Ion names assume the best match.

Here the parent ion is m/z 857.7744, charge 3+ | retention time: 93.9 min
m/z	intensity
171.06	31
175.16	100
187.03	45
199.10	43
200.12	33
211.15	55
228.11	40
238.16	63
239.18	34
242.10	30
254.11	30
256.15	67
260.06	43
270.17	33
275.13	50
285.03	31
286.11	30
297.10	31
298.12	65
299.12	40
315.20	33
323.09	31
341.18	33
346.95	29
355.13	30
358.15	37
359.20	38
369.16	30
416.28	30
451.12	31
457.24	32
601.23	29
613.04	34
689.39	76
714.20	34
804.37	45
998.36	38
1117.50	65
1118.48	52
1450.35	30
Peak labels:
175.16: y1+ +R
416.28: y3+ +IK
689.39: y6+ +ATT
804.37: y7+ +D
1117.50: y10+ +PTD
256.15: b3+ +GPT
369.16: b4+ +L
613.04: b6+ +ED
601.23: y5-NH3+
228.11: a3+
1118.48: y10+ 13C
Sequence: GPTLEDAC(+57.02)NVLGVKPTDDATTIKR
Certainty: 0.90
Monoisotopic mass: 2570.3010 Da | Matched intensity: 34% | Bond coverage: 8 of 23 | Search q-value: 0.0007 | Protein: Co-chaperone protein DjlA (djlA, Q7AHS5) | Position in protein: 200-223 | Precursor neutral mass: 2570.301 Da | Residues the ladder does not order: G1-T3, E5-D6, A7-K14, P15-D17, A19-T21, I22-K23

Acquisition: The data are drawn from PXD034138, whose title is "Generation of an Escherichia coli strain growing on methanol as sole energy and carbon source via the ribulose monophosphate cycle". Sample from Escherichia coli. The study compares the proteome of an ancestral methanol-dependent Escherichia coli strain (BW25113 ΔfrmA ΔtpiA expressing mdh, hps and phi) grown on methanol plus pyruvate with that of an evolved synthetic methylotroph grown on methanol alone. Five biological replicate cultures per strain were harvested at mid-exponential phase and analysed by label-free proteomics. Experimental condition: material: cells. The peptides result from digestion with trypsin. Mass spectrometer used: Orbitrap Fusion Lumos. Expect fragment mass errors of up to 0.5 m/z.